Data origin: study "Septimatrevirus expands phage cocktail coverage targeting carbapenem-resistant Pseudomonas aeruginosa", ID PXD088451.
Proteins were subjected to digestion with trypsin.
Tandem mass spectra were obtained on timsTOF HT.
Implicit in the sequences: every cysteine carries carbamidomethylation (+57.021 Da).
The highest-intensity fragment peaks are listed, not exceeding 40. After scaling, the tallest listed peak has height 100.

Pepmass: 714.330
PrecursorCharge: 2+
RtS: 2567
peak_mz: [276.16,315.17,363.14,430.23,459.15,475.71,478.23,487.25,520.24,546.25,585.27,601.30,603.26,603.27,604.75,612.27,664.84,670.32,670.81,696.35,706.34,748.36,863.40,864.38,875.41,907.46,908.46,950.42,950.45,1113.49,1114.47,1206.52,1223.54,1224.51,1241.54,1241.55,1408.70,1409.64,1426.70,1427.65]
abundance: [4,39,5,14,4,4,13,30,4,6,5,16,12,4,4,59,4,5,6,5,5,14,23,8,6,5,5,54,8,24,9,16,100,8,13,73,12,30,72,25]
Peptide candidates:
1) SVQYSDFNGPGEK [0.99]
Elemental formula: C62H90N16O23
Monoisotopic mass: 1426.6365 Da
Intensity explained: 59%
Cleavages seen: 10 of 12
Observed mass: 1426.645 Da
Specificity: one end was not made by the enzyme
Order taken from the database: P10-G11, E12-K13
Ions assigned: 276.16 [y2]; 315.17 [b3]; 430.23 [y4]; 475.71 [y9^2+]; 478.23 [b4]; 487.25 [y5]; 601.30 [y6]; 612.27 [y11-H2O^2+]; 670.81 [y12^2+]; 748.36 [y7]; 863.40 [y8]; 950.42 [y9]; 1113.49 [y10]; 1223.54 [y11-H2O]; 1224.51 [y11-NH3]; 1241.54 [y11]; 1427.65 [precursor]